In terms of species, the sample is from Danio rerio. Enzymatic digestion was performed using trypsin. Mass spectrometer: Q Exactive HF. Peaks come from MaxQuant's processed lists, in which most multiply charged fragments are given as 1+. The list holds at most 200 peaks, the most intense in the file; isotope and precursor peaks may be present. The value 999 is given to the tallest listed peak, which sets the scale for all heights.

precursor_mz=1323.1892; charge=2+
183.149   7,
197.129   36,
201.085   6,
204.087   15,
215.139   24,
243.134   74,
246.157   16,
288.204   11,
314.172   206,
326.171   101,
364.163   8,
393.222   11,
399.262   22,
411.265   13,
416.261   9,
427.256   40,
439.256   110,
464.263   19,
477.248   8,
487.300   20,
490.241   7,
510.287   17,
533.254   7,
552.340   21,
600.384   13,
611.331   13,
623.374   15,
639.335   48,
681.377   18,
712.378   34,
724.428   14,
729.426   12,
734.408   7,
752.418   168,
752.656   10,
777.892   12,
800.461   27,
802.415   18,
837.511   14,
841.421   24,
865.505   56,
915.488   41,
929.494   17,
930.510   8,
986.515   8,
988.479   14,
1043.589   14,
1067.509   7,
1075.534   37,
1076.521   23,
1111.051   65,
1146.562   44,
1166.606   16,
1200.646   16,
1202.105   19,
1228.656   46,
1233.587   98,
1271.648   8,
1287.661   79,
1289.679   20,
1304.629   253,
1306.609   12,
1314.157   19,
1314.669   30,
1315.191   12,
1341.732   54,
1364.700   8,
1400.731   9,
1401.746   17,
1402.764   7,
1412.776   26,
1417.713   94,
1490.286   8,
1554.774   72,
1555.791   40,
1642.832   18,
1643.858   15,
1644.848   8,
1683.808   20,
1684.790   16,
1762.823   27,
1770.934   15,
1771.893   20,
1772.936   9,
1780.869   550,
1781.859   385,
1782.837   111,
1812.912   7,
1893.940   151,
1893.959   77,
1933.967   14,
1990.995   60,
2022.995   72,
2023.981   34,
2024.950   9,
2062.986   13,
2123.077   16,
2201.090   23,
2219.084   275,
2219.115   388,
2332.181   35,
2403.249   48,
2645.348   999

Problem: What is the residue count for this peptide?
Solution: It contains 24 residues.

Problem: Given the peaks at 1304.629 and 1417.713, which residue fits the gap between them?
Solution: It works out to 113.084, which fits leucine or isoleucine (L/I) (residue mass 113.084).

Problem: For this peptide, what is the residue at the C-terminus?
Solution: Arginine, written R.

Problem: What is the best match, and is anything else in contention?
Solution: IEALPVELPEHIASASFETFAFAR
Estimated confidence: very high

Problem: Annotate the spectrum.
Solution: y2 (246.157), y3 (393.222), y4 (464.263), y5 (611.331), y6 (712.378), y7 (841.421), y8 (988.479), y9 (1075.534), y10 (1146.562), y11 (1233.587), y12 (1304.629), y13 (1417.713), y14 (1554.774), y14^2 (777.892), y15 (1683.808), y16 (1780.869), y17 (1893.940), y18 (2022.995), y20 (2219.115), y21 (2332.181), y21^2 (1166.606), y22 (2403.249), b2 (243.134), b3 (314.172), b4 (427.256), b6 (623.374), b7 (752.418), b8 (865.505), b11 (1228.656), b12 (1341.732), b13 (1412.776), y20-18 (2201.090), b7-18 (734.408), a2 (215.139), a4 (399.262), a7 (724.428), a8 (837.511), p (2645.348), internal PV (197.129), internal EA (201.085), internal PVE (326.171), internal PEH (364.163), internal LPVE (439.256), internal LPEH (477.248), y16 M+1 (1781.859)

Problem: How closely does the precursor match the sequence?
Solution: Calculated m/z 1323.1841 implies an error of +3.8 ppm.

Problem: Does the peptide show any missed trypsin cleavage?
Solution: Zero.

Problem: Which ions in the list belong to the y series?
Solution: y2, y3, y4, y5, y6, y7, y8, y9, y10, y11, y12, y13, y14, y15, y16, y17, y18, y20, y21 and y22.